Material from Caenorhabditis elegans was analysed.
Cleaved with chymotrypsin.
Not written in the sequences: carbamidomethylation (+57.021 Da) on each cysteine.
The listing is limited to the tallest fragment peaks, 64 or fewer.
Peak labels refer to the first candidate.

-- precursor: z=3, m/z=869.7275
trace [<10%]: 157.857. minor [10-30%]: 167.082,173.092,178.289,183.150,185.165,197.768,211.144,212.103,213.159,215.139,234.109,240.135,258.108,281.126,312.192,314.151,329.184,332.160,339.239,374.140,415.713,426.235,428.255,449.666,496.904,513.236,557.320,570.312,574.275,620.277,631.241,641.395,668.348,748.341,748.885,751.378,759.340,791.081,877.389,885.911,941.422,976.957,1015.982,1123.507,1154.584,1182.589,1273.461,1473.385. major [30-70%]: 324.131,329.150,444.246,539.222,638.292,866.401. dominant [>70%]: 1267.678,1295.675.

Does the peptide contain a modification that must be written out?
Yes, as follows: oxidation on M13.

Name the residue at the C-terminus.
Tyrosine (Y)

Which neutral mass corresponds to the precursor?
With 1.00728 as the proton mass, (m/z − 1.00728) × 3 = 2606.161 Da.

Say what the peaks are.
y2 +FY at 329.150; y4 +PS at 513.236; b3 +DAH at 324.131; b5 +SQ at 539.222; b6 +V at 638.292; b7 +L at 751.378; b8 +D at 866.401; b10 +EQ at 1123.507; b13++ +KPM(+15.99) at 748.341; b15++ +EE at 877.389; b16++ +Q at 941.422; b6-H2O at 620.277; int. PSF-H2O at 314.151; int. PSF at 332.160; int. PM(+15.99)E at 374.140; int. SQVL at 428.255; int. PM(+15.99)EEQ at 631.241

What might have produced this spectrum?
DAHSQVLDEQKPM(+15.99)EEQVNPSFY - 99%

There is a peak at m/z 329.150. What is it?
For m/z 329.150, the assignment is y2: the last 2 residues (FY), charge 1+.

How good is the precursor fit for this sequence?
Error +0.4 ppm vs. calculated m/z 869.7271.